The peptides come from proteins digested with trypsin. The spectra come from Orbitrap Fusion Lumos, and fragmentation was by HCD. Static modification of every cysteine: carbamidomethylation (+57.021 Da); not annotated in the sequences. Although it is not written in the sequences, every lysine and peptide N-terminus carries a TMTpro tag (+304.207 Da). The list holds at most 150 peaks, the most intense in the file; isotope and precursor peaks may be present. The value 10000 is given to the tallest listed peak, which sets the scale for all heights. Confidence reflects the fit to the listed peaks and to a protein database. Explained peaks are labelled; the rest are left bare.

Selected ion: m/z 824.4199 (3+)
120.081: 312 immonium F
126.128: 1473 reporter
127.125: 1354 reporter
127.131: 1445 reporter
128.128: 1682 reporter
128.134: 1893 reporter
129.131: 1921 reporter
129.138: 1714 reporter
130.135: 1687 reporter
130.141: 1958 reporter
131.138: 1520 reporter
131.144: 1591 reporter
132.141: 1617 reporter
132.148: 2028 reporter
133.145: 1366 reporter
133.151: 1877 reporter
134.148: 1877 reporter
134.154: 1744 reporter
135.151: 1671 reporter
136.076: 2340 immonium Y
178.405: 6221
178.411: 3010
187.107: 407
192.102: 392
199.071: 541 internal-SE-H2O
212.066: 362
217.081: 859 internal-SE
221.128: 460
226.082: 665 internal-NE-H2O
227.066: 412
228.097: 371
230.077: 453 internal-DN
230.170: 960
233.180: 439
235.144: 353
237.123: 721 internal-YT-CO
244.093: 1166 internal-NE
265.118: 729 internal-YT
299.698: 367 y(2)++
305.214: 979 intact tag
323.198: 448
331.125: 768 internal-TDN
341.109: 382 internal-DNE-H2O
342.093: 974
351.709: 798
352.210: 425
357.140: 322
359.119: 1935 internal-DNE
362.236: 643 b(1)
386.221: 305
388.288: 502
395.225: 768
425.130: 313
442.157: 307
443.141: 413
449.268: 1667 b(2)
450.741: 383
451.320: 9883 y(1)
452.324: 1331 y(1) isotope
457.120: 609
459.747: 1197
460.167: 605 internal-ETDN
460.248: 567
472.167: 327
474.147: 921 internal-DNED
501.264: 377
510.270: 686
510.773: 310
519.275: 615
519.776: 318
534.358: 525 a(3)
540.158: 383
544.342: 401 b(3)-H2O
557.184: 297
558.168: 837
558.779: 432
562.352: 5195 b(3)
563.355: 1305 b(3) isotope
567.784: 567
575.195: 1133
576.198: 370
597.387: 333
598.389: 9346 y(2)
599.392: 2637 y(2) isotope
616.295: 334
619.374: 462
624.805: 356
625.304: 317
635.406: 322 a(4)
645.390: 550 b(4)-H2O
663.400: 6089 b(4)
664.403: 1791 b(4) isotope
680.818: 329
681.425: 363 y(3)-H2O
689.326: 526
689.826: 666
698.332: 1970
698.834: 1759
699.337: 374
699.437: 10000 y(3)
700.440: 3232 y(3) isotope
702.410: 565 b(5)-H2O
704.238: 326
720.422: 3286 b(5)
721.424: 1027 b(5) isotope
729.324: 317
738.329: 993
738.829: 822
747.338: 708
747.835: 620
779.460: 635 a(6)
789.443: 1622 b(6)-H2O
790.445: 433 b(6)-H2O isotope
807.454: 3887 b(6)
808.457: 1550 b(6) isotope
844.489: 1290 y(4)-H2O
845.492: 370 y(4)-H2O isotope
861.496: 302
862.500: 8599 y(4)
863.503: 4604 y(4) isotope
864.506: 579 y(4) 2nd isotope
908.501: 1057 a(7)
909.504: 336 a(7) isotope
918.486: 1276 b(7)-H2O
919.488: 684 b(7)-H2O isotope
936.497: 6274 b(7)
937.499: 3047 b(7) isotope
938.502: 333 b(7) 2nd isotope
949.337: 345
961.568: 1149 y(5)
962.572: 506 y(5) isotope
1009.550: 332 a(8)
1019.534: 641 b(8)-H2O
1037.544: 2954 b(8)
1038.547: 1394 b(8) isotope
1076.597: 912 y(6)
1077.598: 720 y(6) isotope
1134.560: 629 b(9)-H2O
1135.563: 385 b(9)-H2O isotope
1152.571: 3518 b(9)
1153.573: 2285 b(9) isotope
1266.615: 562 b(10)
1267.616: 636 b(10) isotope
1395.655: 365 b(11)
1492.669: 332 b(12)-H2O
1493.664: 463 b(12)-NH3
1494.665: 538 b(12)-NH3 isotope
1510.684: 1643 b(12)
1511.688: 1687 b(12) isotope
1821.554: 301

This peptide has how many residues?
17 residues.

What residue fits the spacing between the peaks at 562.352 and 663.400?
Gap 101.048: threonine (T), residue mass 101.048.

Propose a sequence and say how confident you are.
1) GSLTGSETDNEDVYTFK: 99%

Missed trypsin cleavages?
The peptide contains none.

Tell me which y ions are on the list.
y1, y2, y3, y4, y5 and y6.

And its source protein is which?
GRB2-associated-binding protein 2 (GAB2, Q9UQC2), residues 280 to 296.

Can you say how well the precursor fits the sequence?
The theoretical m/z is 824.4193, which gives an error of +0.7 ppm.